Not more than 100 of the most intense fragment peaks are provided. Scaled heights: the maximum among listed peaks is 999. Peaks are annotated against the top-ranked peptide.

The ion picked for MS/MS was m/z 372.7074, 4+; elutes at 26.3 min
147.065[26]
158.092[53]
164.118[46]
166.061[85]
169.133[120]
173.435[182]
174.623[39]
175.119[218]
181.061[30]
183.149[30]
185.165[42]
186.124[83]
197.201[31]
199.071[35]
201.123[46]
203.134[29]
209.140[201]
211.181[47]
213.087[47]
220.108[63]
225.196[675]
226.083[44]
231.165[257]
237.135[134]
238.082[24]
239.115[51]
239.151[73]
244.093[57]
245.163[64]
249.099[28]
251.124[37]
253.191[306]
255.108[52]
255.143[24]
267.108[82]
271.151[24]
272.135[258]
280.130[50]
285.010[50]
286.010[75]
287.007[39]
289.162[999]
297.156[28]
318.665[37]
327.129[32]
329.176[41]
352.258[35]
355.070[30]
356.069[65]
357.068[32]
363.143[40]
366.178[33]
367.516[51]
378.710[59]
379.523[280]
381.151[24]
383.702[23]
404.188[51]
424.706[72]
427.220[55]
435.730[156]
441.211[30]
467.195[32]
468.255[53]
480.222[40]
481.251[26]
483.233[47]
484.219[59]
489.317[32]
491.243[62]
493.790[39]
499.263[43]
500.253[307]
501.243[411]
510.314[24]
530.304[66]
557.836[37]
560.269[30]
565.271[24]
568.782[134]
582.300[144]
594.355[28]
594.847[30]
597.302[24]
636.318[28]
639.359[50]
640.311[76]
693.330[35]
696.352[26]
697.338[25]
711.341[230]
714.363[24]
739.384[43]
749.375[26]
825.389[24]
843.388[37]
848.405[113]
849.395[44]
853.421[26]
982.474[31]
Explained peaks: 175.119: y1; 289.162: y2; 404.188: y3; 501.243: y4; 251.124: y4 2+; 329.176: y5 2+; 378.710: y6 2+; 435.730: y7 2+; 500.253: y8 2+; 568.782: y9 2+; 379.523: y9 3+; 253.191: b2; 352.258: b3; 489.317: b4; 245.163: b4 2+; 158.092: y1-NH3; 271.151: y2-H2O; 272.135: y2-NH3; 483.233: y4-H2O; 484.219: y4-NH3; 640.311: y5-NH3; 739.384: y6-NH3; 853.421: y7-NH3; 427.220: y7-NH3 2+; 982.474: y8-NH3; 491.243: y8-H2O 2+; 560.269: y9-NH3 2+; 225.196: a2; 209.140: internal VH-CO; 213.087: internal PD; 226.083: internal EN-H2O; 237.135: internal VH; 239.115: internal HE-CO; 244.093: internal EN; 249.099: internal HE-H2O; 267.108: internal HE; 327.129: internal PDN; 363.143: internal HEN-H2O; 366.178: internal VHE; 381.151: internal HEN; 468.255: internal VRPD; 480.222: internal VHEN; 499.263: internal ENVR
Interpretation: (+26)-LIVHENVRPDNR
Chance of being right: 85%
Order not shown by the fragments: L1-I2

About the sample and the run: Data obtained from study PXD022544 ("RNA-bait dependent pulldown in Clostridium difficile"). The sample under study is from Clostridioides difficile 630. Recorded for this sample: strain: 630; material: cell lysate; extract: RNA-bait pull-down eluate (streptavidin beads). The proteins had been digested by trypsin. Instrument and fragmentation method: Orbitrap Fusion, HCD.